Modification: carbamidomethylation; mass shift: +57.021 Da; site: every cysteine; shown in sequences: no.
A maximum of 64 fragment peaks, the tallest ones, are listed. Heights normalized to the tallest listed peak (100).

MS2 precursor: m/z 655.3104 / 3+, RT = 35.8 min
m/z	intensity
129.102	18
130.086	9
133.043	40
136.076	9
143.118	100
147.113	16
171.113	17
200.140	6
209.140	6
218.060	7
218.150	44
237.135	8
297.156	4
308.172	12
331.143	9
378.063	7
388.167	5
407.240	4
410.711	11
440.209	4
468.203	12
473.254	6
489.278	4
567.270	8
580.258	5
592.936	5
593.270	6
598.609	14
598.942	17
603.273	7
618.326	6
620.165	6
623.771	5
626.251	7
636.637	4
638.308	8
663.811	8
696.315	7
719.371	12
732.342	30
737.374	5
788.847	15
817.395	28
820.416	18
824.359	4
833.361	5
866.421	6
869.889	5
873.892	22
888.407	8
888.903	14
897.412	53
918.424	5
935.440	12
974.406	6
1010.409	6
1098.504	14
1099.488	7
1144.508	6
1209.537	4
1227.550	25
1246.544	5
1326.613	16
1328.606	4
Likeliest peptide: GLCGLHVEYDTTERDAK
Confidence: 99%
Modified residues: only the fixed ones
Formula: C82H130N24O30S
Theoretical neutral mass: 1962.9105 Da
Precursor error: -0.6 ppm
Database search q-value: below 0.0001
Protein match: C3/C5 convertase (LOC127363596, A0A8C4EH92)
Location: 479-495
Taxon: Dicentrarchus labrax
Measured neutral mass: 1962.909 Da
Fragment matches: 143.118 (a2) | 897.412 (y15^2) | 218.150 (y2) | 133.043 (immonium C(cam)) | 732.342 (y12^2) | 817.395 (y14^2) | 1227.550 (y10) | 873.892 (b15^2) | 129.102 (y1-H2O) | 820.416 (y7) | 171.113 (b2) | 598.942 (y15^3 isotope) | 147.113 (y1) | 1326.613 (y11) | 598.609 (y15^3) | 888.903 (y15-NH3^2) | 1098.504 (y9) | 468.203 (int. CGLH) | 308.172 (int. GLH) | 719.371 (y6) | 935.440 (y8) | 410.711 (y7^2) | 130.086 (y1-NH3) | 136.076 (immonium Y) | 331.143 (b3) | 638.308 (b6) | 888.407 (y15-H2O^2) | 237.135 (int. HV) | 663.811 (y11^2) | 218.060 (int. CG) | 1144.508 (b10) | 618.326 (y5) | 866.421 (b8) | 209.140 (int. HV-CO) | 200.140 (y2-H2O) | 918.424 (y8-NH3) | 737.374 (b7) | 388.167 (b4) | 1209.537 (y10-H2O) | 1328.606 (b12-H2O) | 407.240 (int. GLHV) | 489.278 (y4)

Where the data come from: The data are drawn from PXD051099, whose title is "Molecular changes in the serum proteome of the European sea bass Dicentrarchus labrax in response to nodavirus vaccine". Source species: Dicentrarchus labrax. Conditions of this sample: material: blood serum. Enzyme used for proteolysis: trypsin. Measured on Orbitrap Exploris 480.